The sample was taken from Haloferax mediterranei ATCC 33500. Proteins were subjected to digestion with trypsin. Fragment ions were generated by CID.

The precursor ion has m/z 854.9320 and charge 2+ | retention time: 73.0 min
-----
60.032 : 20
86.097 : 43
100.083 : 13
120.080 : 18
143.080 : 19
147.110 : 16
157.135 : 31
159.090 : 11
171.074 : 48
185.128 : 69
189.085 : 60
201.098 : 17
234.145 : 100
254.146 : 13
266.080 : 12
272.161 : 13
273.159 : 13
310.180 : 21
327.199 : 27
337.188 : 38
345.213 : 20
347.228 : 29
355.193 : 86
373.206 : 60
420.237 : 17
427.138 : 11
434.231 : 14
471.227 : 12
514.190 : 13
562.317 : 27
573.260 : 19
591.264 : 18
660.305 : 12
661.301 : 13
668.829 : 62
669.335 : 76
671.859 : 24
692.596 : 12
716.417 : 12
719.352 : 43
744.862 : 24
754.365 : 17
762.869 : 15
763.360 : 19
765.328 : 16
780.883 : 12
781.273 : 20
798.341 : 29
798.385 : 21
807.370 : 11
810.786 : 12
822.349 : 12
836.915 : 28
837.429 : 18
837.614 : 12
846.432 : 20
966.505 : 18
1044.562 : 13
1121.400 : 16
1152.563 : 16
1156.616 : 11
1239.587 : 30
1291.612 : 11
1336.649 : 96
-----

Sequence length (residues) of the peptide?
The peptide is 15 residues long.

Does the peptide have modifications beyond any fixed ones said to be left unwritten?
The answer is no.

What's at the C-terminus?
Lysine, i.e. K.

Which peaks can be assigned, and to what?
86.097 -> L/I immonium | 120.080 -> F immonium | 147.110 -> y1+ | 157.135 -> a2+ | 159.090 -> W immonium | 171.074 -> ST-H2O internal | 185.128 -> b2+ | 189.085 -> ST internal | 234.145 -> y2+ | 254.146 -> b3-H2O+ | 272.161 -> b3+ | 345.213 -> a4+ | 347.228 -> y3+ | 355.193 -> b4-H2O+ | 373.206 -> b4+ | 562.317 -> y5+ | 668.829 -> y11++ | 669.335 -> y11++ 13C | 719.352 -> y12++ | 762.869 -> y13++ | 798.385 -> y14++ | 1152.563 -> y9+ | 1239.587 -> y10+ | 1336.649 -> y11+

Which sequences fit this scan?
LASTPSWQEFSQISK 99%

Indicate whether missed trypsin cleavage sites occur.
It has none.

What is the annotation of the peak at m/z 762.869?
The ion y13++ gives the peak at m/z 762.869; it corresponds to the last 13 residues (STPSWQEFSQISK), charge 2+.